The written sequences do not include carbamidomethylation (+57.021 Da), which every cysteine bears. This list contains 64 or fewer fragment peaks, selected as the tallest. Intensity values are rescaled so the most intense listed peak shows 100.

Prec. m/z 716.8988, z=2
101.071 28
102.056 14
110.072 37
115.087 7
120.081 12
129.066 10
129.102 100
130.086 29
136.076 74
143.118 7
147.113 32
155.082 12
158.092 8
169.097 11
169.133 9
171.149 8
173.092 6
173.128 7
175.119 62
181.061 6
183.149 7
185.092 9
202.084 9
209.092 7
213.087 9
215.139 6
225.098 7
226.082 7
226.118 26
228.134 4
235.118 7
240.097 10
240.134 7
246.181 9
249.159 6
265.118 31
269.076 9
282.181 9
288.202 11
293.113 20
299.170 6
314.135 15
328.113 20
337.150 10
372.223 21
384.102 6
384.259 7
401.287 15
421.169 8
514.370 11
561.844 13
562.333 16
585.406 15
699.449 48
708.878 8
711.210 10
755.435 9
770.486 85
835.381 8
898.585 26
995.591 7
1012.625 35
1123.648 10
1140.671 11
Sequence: YEQNKANALLIR [confident]
Modified residues: none; Theoretical neutral mass: 1431.7834 Da; Precursor mass error: -0.3 ppm; Share of listed intensity explained: 48%; Cleavages seen: 10 of 11; Protein match: Guanine nucleotide-binding protein subunit alpha-11 (GNA11, P29992); Position in protein: 103-114; Protein's organism: Homo sapiens; Measured neutral mass: 1431.783 Da
Labelled peaks: {"immonium Q": 101.071, "immonium E": 102.056, "immonium Y": 136.076, "y1-NH3": 158.092, "y1": 175.119, "a2": 265.118, "y2": 288.202, "b2": 293.113, "NAL internal": 299.170, "y3-NH3": 384.259, "y3": 401.287, "b3": 421.169, "y4": 514.370, "y10-NH3^2+": 562.333, "y5": 585.406, "y6": 699.449, "y7": 770.486, "y8": 898.585, "y9-NH3": 995.591, "y9": 1012.625, "y10-NH3": 1123.648}

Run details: Sample species: Homo sapiens. Proteins were digested with trypsin. For these spectra the fragmentation method was HCD.